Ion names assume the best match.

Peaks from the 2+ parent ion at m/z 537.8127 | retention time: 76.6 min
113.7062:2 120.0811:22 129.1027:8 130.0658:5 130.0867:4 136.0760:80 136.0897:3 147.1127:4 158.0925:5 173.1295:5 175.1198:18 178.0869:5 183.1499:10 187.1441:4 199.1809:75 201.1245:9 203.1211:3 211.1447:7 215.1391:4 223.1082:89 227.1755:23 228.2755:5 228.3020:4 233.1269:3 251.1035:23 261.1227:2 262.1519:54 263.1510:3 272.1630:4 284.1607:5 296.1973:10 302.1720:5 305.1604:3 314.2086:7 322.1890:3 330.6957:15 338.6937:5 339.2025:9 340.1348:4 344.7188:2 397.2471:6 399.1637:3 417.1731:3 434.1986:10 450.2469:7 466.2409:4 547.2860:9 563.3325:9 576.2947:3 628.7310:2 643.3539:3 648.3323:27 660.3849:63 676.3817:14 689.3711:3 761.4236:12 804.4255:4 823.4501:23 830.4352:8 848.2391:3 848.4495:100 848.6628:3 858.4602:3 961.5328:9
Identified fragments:
mz,ion
158.09,y1-NH3+
173.13,int IS-CO
175.12,y1+
187.14,int LT-CO
199.18,a2+
201.12,int IS
215.14,int LT
227.18,b2+
262.15,y2+
272.16,int TIG
284.16,int SLT-H2O
296.20,b3-H2O+
302.17,int SLT
314.21,b3+
417.17,y4-NH3+
434.20,y4+
547.29,y5+
648.33,y6+
761.42,y7+
830.44,y8-H2O+
848.45,y8+
961.53,y9+
Ranked matches:
* IISLTIGDSR (confidence 0.99)
Monoisotopic mass: 1073.6081 Da; Precursor mass error: +2.6 ppm; Intensity explained: 46%; Bond coverage: 8 of 9; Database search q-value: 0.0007; Measured neutral mass: 1073.611 Da; Residues whose order the peaks leave open: G7-D8

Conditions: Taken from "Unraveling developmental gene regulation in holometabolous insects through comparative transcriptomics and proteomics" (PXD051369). Sample: Bombyx mori. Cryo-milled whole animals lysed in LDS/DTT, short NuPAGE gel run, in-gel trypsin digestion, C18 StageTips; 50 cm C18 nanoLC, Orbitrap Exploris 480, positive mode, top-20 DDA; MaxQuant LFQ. Recorded for this sample: material: whole animal; time: pupa, day 3 post-pupation; stage: pupa. Digestion was done with trypsin. Peptides were fragmented with HCD and the spectra were recorded on Orbitrap Exploris 480.